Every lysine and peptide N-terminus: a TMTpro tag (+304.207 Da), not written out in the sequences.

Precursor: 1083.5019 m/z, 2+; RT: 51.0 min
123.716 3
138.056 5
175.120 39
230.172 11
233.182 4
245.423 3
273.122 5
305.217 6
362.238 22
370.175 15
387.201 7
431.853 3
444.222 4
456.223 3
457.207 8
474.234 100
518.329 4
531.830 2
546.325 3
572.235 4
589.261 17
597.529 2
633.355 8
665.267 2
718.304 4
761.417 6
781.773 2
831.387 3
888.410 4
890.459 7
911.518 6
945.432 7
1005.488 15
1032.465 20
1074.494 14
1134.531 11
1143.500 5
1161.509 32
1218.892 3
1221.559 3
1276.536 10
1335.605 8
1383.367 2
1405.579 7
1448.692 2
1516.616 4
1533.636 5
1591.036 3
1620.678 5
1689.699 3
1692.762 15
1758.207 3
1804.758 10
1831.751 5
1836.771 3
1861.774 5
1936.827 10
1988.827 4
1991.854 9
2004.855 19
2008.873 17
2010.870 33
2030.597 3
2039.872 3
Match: GPSSQEDESGGLEDSPDR (99%)
Modifications: only the fixed ones | Theoretical neutral mass: 2164.9681 Da | Error: +9.8 ppm | Explained intensity: 72% | Backbone bonds with an ion: 15 of 17 | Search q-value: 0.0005 | Source protein: Band 4.1-like protein 1 (Epb41l1, Q9Z2H5) | Protein positions: 663-680 | Organism: Mus musculus | Measured neutral mass: 2164.989 Da
Interpreted peaks: 175.120 [y_1+], 273.122 [y_2-NH3+], 305.217 [intact tag], 362.238 [b_1+], 370.175 [y_3-NH3+], 387.201 [y_3+], 456.223 [y_4-H2O+], 457.207 [y_4-NH3+], 474.234 [y_4+], 518.329 [a_3+], 546.325 [b_3+], 572.235 [y_5-NH3+], 589.261 [y_5+], 633.355 [b_4+], 718.304 [y_6+], 761.417 [b_5+], 831.387 [y_7+], 888.410 [y_8+], 890.459 [b_6+], 945.432 [y_9+], 1005.488 [b_7+], 1032.465 [y_10+], 1074.494 [p-H2O++], 1134.531 [b_8+], 1143.500 [y_11-H2O+], 1161.509 [y_11+], 1221.559 [b_9+], 1276.536 [y_12+], 1335.605 [b_11+], 1405.579 [y_13+], 1448.692 [b_12+], 1516.616 [y_14-NH3+], 1533.636 [y_14+], 1620.678 [y_15+], 1689.699 [y_16-H2O+], 1692.762 [b_14+], 1804.758 [y_17+]

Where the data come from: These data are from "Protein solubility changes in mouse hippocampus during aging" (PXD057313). Origin (species): Mus musculus. The sample: run type: fraction series; material: hippocampus; fraction: 9. Cleaved with trypsin. Instrument used: Orbitrap Exploris 480. Fragmentation used: HCD.